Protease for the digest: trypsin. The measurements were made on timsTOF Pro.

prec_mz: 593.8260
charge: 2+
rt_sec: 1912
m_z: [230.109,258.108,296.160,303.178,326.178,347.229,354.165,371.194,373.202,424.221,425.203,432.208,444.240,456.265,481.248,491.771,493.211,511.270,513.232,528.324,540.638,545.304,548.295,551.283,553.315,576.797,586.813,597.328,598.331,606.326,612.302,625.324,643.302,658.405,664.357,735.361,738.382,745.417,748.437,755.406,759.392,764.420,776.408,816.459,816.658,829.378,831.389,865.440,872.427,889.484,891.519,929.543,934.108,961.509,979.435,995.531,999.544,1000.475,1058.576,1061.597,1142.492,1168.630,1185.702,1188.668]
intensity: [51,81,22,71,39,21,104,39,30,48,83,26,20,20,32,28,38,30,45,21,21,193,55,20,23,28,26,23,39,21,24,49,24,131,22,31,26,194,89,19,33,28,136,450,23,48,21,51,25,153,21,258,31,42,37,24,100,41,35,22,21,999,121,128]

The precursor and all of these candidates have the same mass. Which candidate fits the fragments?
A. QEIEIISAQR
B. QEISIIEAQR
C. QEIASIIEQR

C fits best. b and y ions with a match: 6 for A, 6 for B and 8 for C.

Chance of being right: 99%
Marked peaks:
mz,ion
303.178,y2
545.304,y4
745.417,y6
816.459,y7
929.543,y8
1058.576,y9
258.108,b2
371.194,b3
456.265,y8-H2O^2
354.165,b3-NH3
424.221,b4-H2O
425.203,b4-NH3
625.324,b6-NH3